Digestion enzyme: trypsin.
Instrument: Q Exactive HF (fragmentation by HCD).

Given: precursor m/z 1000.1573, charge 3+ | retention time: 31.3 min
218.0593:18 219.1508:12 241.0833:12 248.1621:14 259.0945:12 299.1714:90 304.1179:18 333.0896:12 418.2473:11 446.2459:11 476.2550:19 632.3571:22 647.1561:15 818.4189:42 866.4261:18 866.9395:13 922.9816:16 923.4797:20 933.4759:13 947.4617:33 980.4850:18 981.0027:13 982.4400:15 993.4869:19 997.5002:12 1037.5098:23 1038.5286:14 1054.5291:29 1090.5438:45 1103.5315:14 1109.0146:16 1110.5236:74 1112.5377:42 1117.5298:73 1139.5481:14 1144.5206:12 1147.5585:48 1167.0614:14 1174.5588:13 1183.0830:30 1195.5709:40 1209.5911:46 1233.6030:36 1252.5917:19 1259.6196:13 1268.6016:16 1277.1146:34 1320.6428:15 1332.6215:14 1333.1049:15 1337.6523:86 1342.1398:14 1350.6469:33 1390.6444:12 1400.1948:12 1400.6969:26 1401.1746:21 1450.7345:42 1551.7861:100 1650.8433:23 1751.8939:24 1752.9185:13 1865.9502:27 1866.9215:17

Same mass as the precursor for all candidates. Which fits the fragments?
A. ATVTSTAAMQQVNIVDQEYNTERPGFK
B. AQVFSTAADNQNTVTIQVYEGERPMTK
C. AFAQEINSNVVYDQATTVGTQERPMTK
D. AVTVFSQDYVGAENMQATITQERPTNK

It is B, AQVFSTAADNQNTVTIQVYEGERPMTK. Matched ions (b and y): 0 for A, 24 for B, 3 for C and 0 for D.

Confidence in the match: 0.99
Fragment assignments:
1551.7861 → y13
299.1714 → b3
1337.6523 → y11
1110.5236 → y9
1147.5585 → y20++
1209.5911 → y10
1450.7345 → y12
818.4189 → y7
1233.6030 → y22++
1277.1146 → y23++
1350.6469 → y24++
947.4617 → y8
1183.0830 → y21++
1054.5291 → y18++
1865.9502 → y16
1400.6969 → y25++ 13C
1751.8939 → y15
1650.8433 → y14
632.3571 → y5
476.2550 → y4
1268.6016 → y23-NH3++
1320.6428 → y11-NH3
1342.1398 → y24-NH3++
248.1621 → y2
1103.5315 → y19-NH3++
933.4759 → y16++
1174.5588 → y21-NH3++
997.5002 → y17++
1400.1948 → y25++
418.2473 → a4
446.2459 → b4